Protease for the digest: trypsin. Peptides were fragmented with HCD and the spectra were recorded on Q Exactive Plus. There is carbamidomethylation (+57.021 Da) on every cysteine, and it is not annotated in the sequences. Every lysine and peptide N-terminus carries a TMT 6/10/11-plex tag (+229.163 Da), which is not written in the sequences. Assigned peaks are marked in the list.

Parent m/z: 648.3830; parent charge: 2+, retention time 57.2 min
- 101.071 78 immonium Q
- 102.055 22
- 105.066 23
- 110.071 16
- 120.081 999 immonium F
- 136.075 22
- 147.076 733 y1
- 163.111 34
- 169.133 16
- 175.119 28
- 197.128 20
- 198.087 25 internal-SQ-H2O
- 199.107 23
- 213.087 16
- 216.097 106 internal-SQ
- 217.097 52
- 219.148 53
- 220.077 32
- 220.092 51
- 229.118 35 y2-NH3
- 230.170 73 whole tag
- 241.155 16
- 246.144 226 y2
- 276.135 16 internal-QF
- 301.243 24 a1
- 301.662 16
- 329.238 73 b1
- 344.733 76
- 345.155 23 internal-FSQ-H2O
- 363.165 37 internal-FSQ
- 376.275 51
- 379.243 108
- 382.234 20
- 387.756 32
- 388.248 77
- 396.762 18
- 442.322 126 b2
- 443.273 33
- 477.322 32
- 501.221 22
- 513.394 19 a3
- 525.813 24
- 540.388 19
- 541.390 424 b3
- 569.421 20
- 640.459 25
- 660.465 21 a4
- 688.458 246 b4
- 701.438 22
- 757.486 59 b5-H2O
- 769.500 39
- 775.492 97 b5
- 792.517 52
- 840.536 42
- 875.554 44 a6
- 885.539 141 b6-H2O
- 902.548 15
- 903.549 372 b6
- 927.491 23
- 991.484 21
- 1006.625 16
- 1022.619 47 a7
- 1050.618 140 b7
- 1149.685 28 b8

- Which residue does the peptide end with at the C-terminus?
  Q, that is, glutamine.

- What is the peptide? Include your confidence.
    VLVFSQFVQ 99%

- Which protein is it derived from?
  ATP-dependent helicase (DQK91_13335, A0A6P1ZEV6), residues 922 to 930.

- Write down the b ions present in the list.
  b1, b2, b3, b4, b5, b6, b7 and b8.

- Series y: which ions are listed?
  y1 and y2.

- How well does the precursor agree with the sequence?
  +2.0 ppm, based on a calculated m/z of 648.3817.